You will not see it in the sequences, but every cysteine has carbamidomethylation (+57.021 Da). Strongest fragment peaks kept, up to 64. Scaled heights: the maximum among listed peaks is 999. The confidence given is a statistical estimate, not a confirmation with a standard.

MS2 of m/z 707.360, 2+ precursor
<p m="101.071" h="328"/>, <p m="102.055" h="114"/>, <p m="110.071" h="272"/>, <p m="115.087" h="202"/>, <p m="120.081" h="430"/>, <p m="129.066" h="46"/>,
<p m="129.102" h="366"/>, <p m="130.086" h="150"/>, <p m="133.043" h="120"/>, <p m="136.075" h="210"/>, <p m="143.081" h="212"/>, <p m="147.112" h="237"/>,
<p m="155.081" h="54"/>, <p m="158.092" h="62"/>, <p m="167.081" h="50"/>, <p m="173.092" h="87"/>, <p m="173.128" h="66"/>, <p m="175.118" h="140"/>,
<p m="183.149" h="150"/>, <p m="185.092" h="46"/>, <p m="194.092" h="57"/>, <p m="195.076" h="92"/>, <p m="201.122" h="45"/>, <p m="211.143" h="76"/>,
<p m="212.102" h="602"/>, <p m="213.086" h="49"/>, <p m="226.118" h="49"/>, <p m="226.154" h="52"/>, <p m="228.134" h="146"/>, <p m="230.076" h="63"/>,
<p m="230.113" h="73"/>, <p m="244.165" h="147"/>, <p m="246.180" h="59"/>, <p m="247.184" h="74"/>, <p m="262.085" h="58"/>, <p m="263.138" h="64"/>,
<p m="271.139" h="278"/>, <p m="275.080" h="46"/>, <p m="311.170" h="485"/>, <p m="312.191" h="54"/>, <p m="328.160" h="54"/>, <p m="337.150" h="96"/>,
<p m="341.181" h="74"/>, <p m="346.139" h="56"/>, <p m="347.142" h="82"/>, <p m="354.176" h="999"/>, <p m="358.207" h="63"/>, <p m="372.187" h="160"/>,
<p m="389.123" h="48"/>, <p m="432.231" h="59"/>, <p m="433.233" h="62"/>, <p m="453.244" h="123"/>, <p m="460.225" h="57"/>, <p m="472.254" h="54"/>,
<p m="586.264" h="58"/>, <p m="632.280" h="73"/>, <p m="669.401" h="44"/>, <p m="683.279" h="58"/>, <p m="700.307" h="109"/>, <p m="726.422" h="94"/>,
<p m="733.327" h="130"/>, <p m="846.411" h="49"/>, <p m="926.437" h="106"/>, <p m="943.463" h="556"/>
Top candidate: [Carbamyl]-VQTVPLTCNNPK
P(correct): 90%
Molecular formula: C59H100N18O20S
Calculated monoisotopic mass: 1412.7082 Da
Explained intensity: 52%
Precursor neutral mass: 1412.705 Da
Residues the ladder does not order: none
Fragment matches:
101.071	imm(Q)
115.087	a1
129.102	y1-18
130.086	y1-17
133.043	imm(C(cam))
143.081	b1
147.112	y1
226.154	y2-18
244.165	y2
271.139	b2
312.191	int PLT
341.181	y3-17
354.176	b3-18
358.207	y3
372.187	b3
389.123	int CNN
453.244	b4-18
472.254	y4
586.264	int PLTCN
632.280	y5
700.307	int PLTCNN
733.327	y6
846.411	y7
926.437	y8-17
943.463	y8

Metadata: Taxon: Rattus norvegicus. Sample details: method: nanoLC-MS/MS, data-dependent acquisition, label-free. Protease: trypsin.